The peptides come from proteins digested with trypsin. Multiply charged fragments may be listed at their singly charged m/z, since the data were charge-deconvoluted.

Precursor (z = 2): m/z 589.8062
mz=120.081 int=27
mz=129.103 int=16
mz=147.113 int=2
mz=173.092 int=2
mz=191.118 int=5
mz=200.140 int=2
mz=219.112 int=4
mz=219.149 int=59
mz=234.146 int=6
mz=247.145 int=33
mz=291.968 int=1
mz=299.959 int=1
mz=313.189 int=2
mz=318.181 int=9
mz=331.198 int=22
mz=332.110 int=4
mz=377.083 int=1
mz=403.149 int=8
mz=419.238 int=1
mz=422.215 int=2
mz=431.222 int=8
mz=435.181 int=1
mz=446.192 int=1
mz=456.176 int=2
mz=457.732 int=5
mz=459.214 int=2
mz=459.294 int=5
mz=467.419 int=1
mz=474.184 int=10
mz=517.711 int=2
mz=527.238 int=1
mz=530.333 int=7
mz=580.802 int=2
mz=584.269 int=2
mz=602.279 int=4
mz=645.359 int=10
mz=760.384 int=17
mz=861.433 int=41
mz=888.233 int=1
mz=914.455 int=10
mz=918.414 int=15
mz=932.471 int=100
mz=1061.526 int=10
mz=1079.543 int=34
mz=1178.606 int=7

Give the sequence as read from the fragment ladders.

The precursor has m/z 589.8062 and charge 2+, which gives a neutral mass of 1177.598 Da.

Reading from the C-terminal end, the y series starts at water plus a proton (19.018):
y1 147.113: +128.095 = K
y2 234.146: +87.033 = S
y3 331.198: +97.052 = P
y4 459.294: +128.096 = K
y5 530.333: +71.039 = A
y6 645.359: +115.026 = D
y7 760.384: +115.025 = D
y8 861.433: +101.049 = T
y9 932.471: +71.038 = A
y10 1079.543: +147.072 = F
From the last y ion to the intact peptide (MH+): 99.06 = V

b ladder from the N-terminus, baseline proton = 1.007:
b2 247.145: +246.138 = maybe F + V; order not shown
b3 318.181: +71.036 = A

The peptide in the match is VFATDDAKPSK, at 1177.598 Da by calculation.

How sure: confident, 99%
Fragment annotation: 932.471 y9, 219.149 a2, 861.433 y8, 1079.543 y10, 247.145 b2, 120.081 immonium F, 331.198 y3, 760.384 y7, 129.103 y1-H2O, 645.359 y6, 1061.526 y10-H2O, 914.455 y9-H2O, 318.181 b3, 403.149 internal-ATDD, 431.222 y8 2+, 530.333 y5, 1178.606 parent, 234.146 y2, 191.118 internal-FA-CO, 457.732 y9-H2O 2+, 459.294 y4, 219.112 internal-FA, 332.110 internal-TDD, 147.113 y1, 422.215 y8-H2O 2+, 173.092 internal-AT, 200.140 internal-AK, 580.802 parent-H2O 2+, 313.189 y3-H2O